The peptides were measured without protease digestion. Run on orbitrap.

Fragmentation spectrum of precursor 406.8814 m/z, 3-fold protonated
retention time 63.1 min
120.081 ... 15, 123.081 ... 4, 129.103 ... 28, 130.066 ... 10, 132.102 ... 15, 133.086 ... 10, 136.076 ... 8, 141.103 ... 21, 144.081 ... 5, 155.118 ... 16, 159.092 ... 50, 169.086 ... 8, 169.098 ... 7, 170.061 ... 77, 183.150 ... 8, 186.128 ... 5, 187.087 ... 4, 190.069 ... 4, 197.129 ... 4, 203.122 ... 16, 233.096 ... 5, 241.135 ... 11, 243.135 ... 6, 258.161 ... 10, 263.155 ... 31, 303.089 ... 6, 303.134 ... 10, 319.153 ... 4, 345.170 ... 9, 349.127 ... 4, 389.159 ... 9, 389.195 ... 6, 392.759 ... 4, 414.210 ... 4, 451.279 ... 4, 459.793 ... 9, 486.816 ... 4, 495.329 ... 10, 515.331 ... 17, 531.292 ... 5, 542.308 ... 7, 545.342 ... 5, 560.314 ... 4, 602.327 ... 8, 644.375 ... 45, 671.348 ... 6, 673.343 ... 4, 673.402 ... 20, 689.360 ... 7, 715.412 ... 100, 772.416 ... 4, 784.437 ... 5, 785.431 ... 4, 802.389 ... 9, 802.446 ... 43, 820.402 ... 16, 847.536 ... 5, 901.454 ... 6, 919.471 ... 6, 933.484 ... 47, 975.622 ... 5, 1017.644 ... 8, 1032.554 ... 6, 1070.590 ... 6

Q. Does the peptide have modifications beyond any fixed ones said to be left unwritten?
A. Nope.

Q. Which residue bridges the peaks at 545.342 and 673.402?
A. The spacing comes out at 128.060. That corresponds to glutamine (Q), residue mass 128.059.

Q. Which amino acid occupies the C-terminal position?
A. Leucine or isoleucine (L/I)

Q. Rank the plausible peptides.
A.
* WVMEQRKEL: 99%

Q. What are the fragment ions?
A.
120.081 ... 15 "none", 123.081 ... 4 "none", 129.103 ... 28 "none", 130.066 ... 10 "none", 132.102 ... 15 "y1", 133.086 ... 10 "none", 136.076 ... 8 "none", 141.103 ... 21 "none", 144.081 ... 5 "none", 155.118 ... 16 "none", 159.092 ... 50 "imm. W", 169.086 ... 8 "none", 169.098 ... 7 "none", 170.061 ... 77 "none", 183.150 ... 8 "none", 186.128 ... 5 "none", 187.087 ... 4 "none", 190.069 ... 4 "none", 197.129 ... 4 "none", 203.122 ... 16 "none", 233.096 ... 5 "none", 241.135 ... 11 "none", 243.135 ... 6 "y2-H2O", 258.161 ... 10 "a2", 263.155 ... 31 "none", 303.089 ... 6 "none", 303.134 ... 10 "none", 319.153 ... 4 "none", 345.170 ... 9 "none", 349.127 ... 4 "none", 389.159 ... 9 "none", 389.195 ... 6 "none", 392.759 ... 4 "none", 414.210 ... 4 "EQR internal", 451.279 ... 4 "none", 459.793 ... 9 "none", 486.816 ... 4 "none", 495.329 ... 10 "none", 515.331 ... 17 "none", 531.292 ... 5 "none", 542.308 ... 7 "EQRK internal", 545.342 ... 5 "y4", 560.314 ... 4 "none", 602.327 ... 8 "none", 644.375 ... 45 "none", 671.348 ... 6 "none", 673.343 ... 4 "none", 673.402 ... 20 "y5", 689.360 ... 7 "none", 715.412 ... 100 "none", 772.416 ... 4 "none", 784.437 ... 5 "y6-H2O", 785.431 ... 4 "none", 802.389 ... 9 "none", 802.446 ... 43 "y6", 820.402 ... 16 "none", 847.536 ... 5 "none", 901.454 ... 6 "none", 919.471 ... 6 "none", 933.484 ... 47 "y7", 975.622 ... 5 "none", 1017.644 ... 8 "none", 1032.554 ... 6 "y8", 1070.590 ... 6 "none"

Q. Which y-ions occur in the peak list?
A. y1, y4, y5, y6, y7 and y8.

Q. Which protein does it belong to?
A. Protein O-GlcNAcase (OGA, O60502), residues 73 to 81.

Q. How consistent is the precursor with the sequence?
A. Compared with the calculated m/z (406.8815), the error amounts to -0.3 ppm.

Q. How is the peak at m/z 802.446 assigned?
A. m/z 802.446, ion y6, the last 6 residues (EQRKEL), charge 1+.